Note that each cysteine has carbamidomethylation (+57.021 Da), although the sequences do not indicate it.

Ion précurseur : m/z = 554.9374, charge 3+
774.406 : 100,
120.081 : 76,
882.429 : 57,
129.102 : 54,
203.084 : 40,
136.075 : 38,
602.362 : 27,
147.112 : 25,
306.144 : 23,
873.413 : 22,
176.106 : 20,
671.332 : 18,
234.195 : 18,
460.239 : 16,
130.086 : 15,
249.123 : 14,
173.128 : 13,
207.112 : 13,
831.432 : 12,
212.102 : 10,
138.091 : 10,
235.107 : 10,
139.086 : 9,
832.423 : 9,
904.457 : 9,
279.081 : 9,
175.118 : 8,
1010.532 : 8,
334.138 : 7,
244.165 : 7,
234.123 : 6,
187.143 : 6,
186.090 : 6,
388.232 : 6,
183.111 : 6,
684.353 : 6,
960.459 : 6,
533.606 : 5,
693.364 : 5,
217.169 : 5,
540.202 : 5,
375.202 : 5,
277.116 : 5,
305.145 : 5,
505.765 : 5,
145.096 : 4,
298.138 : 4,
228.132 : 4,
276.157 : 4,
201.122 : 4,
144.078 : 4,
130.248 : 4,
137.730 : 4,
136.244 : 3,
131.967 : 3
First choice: MM(+15.99)NFIKPNPNPSEK
Confidence: low
Other candidates: M(+15.99)MNFIKPNPNPSEK - low
Localization is not certain.
Protein: Peptidase family M1, membrane alanine aminopeptidase (Fjoh_1191, A5FKP8)
Position in protein: 578-591
Protein's organism: Flavobacterium johnsoniae
Neutral mass: 1661.790 Da
Peak labels (top candidate): 120.081 (immonium F); 129.102 (y1-H2O); 130.086 (y1-NH3); 147.112 (y1); 276.157 (y2); 279.081 (b2); 375.202 (internal NFI); 460.239 (y4); 505.765 (y9++); 533.606 (precursor-CH4SO+++); 671.332 (y6); 684.353 (y12-NH3++); 882.429 (y8); 1010.532 (y9)

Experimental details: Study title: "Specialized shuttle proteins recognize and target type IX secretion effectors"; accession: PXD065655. Species: Flavobacterium johnsoniae. The digesting enzyme was trypsin. The mass spectrometer was Q Exactive Plus. Fragment peaks have been charge-reduced to 1+ wherever their charge could be determined.